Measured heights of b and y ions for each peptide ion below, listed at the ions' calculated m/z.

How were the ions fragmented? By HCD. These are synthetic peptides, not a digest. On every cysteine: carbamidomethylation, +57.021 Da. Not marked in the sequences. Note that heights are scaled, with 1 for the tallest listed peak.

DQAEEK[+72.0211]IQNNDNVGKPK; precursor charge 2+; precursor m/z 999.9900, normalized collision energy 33
147.11  0.101 [y1]
244.09  0.962 [b2]
244.17  1.000 [y2]
315.13  0.511 [b3]
372.26  0.110 [y3]
429.28  0.446 [y4]
444.17  0.297 [b4]
528.35  0.076 [y5]
573.22  0.296 [b5]
642.39  0.265 [y6]
713.89  0.078 [y12++]
757.42  0.123 [y7]
773.33  0.331 [b6]
778.41  0.059 [y13++]
842.93  0.044 [y14++]
871.46  0.224 [y8]
886.42  0.107 [b7]
985.51  0.450 [y9]
1113.56  0.682 [y10]
1226.65  0.709 [y11]
1426.76  0.300 [y12]
1555.81  0.225 [y13]
1684.85  0.077 [y14]
1755.89  0.055 [y15]

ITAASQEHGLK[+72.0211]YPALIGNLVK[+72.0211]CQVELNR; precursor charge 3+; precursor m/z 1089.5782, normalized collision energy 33
175.12  0.604 [y1]
215.14  0.211 [b2]
289.16  0.363 [y2]
357.21  0.101 [b4]
402.25  0.569 [y3]
531.29  0.776 [y4]
604.82  0.166 [b11++]
630.36  0.471 [y5]
686.35  0.154 [b12++]
734.88  0.108 [b13++]
758.42  0.325 [y6]
770.39  0.126 [b14++]
838.41  0.113 [b8]
895.43  0.281 [b9]
1008.51  0.440 [b10]
1025.55  0.235 [b19++]
1208.63  0.902 [b11]
1371.69  1.000 [b12]
1501.78  0.276 [y12]
1539.78  0.169 [b14]
1652.86  0.182 [b15]

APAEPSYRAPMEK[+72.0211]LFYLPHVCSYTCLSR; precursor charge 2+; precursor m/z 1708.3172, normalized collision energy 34
169.10  0.450 [b2]
175.12  0.966 [y1]
240.13  1.000 [b3]
369.18  0.911 [b4]

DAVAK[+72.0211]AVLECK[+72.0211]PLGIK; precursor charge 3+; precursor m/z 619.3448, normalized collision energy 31
147.11  0.521 [y1]
159.11  0.015 [y3++]
187.07  0.475 [b2]
260.20  0.034 [y2]
264.18  0.029 [y5++]
279.15  0.074 [b5++]
286.14  0.295 [b3]
314.67  0.090 [b6++]
317.22  0.234 [y3]
357.18  0.175 [b4]
364.24  0.054 [y6++]
420.74  0.016 [b8++]
430.30  0.095 [y4]
508.78  0.057 [y8++]
527.36  1.000 [y5]
557.29  0.137 [b5]
628.33  0.477 [b6]
727.40  0.222 [b7]
727.47  0.131 [y6]
840.48  0.009 [b8]
871.00  0.009 [y15++]
1016.54  0.026 [y8]

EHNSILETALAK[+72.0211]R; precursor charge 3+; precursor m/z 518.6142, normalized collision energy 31
175.12  0.470 [y1]
223.64  0.008 [y3++]
280.18  0.073 [y4++]
315.70  0.011 [y5++]
347.68  0.007 [b6++]
375.24  0.187 [y2]
381.15  0.100 [b3]
412.20  0.013 [b7++]
430.75  0.023 [y7++]
446.27  0.867 [y3]
462.72  0.023 [b8++]
468.18  0.302 [b4]
487.29  0.006 [y8++]
498.24  0.040 [b9++]
559.36  1.000 [y4]
581.27  0.277 [b5]
587.35  0.030 [y10++]
590.30  0.051 [b11++]
630.39  0.495 [y5]
694.35  0.345 [b6]
731.44  0.303 [y6]
823.39  0.110 [b7]
860.48  0.097 [y7]
924.44  0.024 [b8]
973.57  0.010 [y8]
995.48  0.011 [b9]

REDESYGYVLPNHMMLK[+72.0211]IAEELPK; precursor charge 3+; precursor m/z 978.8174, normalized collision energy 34
147.11  0.352 [y1]
244.17  1.000 [y2]
357.25  0.120 [y3]
401.18  0.117 [b3]
780.86  0.105 [b13++]
799.46  0.118 [y7]
837.34  0.216 [b7]
846.38  0.087 [b14++]
911.90  0.175 [b15++]
968.44  0.152 [b16++]
1000.40  0.294 [b8]
1068.50  0.228 [b17++]
1099.47  0.416 [b9]
1125.04  0.102 [b18++]
1160.56  0.104 [b19++]
1212.55  0.653 [b10]
1243.70  0.112 [y10]
1423.65  0.141 [b12]
1560.71  0.087 [b13]

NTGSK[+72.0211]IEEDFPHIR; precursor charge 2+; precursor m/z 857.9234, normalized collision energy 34
175.12  0.554 [y1]
216.10  0.433 [b2]
288.20  0.154 [y2]
360.15  0.080 [b4]
425.26  0.091 [y3]
522.31  0.613 [y4]
669.38  1.000 [y5]
784.41  0.191 [y6]
913.45  0.327 [y7]
1042.50  0.920 [y8]
1155.58  0.733 [y9]
1355.70  0.121 [y10]
1442.73  0.142 [y11]
1499.75  0.203 [y12]

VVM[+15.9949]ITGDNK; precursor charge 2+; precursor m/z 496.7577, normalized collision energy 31
147.11  1.000 [y1]
199.14  0.848 [b2]
261.16  0.615 [y2]
267.63  0.022 [y5++]
346.18  0.546 [b3]
376.18  0.057 [y3]
397.69  0.117 [y7++]
433.20  0.370 [y4]
447.22  0.229 [y8++]
459.26  0.039 [b4]
534.25  0.991 [y5]
560.31  0.020 [b5]
647.34  0.884 [y6]
732.36  0.072 [b7]
794.37  0.928 [y7]
893.44  0.143 [y8]

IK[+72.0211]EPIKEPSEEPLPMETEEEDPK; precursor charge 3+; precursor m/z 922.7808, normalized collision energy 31
147.11  0.182 [y1]
244.17  1.000 [y2]
309.14  0.092 [y5++]
314.21  0.217 [b2]
359.19  0.130 [y3]
488.24  0.140 [y4]
488.71  0.039 [y8++]
602.76  0.408 [y10++]
617.28  0.154 [y5]
707.82  0.025 [y12++]
746.32  0.147 [y6]
772.35  0.064 [y13++]
781.48  0.080 [b6]
781.92  0.052 [b13++]
830.45  0.035 [b14++]
847.37  0.220 [y7]
880.38  0.008 [y15++]
910.52  0.375 [b7]
976.41  0.175 [y8]
1094.61  0.112 [b9]
1107.45  0.064 [y9]
1204.50  0.968 [y10]
1223.65  0.027 [b10]
1317.59  0.079 [y11]
1352.69  0.239 [b11]
1414.64  0.123 [y12]
1543.68  0.028 [y13]
1562.83  0.146 [b13]

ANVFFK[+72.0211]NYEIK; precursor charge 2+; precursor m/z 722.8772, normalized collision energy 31
147.11  0.141 [y1]
186.09  1.000 [b2]
260.20  0.115 [y2]
285.16  0.317 [b3]
389.24  0.033 [y3]
390.21  0.008 [b6++]
432.22  0.030 [b4]
433.73  0.003 [y6++]
507.27  0.034 [y7++]
552.30  0.072 [y4]
580.80  0.010 [y8++]
630.34  0.009 [y9++]
666.35  0.129 [y5]
779.41  0.011 [b6]
866.46  0.178 [y6]
1013.53  0.250 [y7]
1056.51  0.003 [b8]
1160.60  0.219 [y8]
1259.67  0.062 [y9]

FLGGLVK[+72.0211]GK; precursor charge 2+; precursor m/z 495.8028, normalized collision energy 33
147.11  0.058 [y1]
204.13  0.077 [y2]
261.16  0.141 [b2]
375.20  0.018 [b4]
404.25  0.441 [y3]
503.32  0.169 [y4]
616.40  0.024 [y5]
673.42  0.109 [y6]
730.45  1.000 [y7]
843.53  0.138 [y8]

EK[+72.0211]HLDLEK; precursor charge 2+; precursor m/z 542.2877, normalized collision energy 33
147.11  1.000 [y1]
276.16  0.314 [y2]
330.17  0.223 [b2]
377.71  0.484 [y6++]
389.24  0.354 [y3]
467.22  0.329 [b3]
477.77  0.260 [y7++]
504.27  0.490 [y4]
580.31  0.153 [b4]
617.35  0.312 [y5]
695.34  0.313 [b5]
754.41  0.856 [y6]
808.42  0.209 [b6]
937.46  0.188 [b7]

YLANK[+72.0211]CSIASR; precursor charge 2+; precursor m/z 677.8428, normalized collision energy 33
175.12  0.344 [y1]
262.15  0.279 [y2]
277.15  1.000 [b2]
333.19  0.542 [y3]
348.19  0.169 [b3]
446.27  0.188 [y4]
462.23  0.100 [b4]
533.30  0.630 [y5]
662.35  0.073 [b5]

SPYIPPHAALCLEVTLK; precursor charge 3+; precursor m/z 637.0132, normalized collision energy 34
147.11  0.527 [y1]
185.09  0.318 [b2]
260.20  0.118 [y2]
348.16  0.414 [b3]
361.24  0.164 [y3]
460.31  0.081 [y4]
461.24  0.066 [b4]
589.36  0.079 [y5]
627.85  0.305 [y11++]
676.37  0.195 [y12++]
724.90  1.000 [y13++]
862.47  0.187 [y7]
975.55  0.112 [y8]
1046.59  0.169 [y9]
1117.63  0.152 [y10]
1254.69  0.084 [y11]
1351.74  0.126 [y12]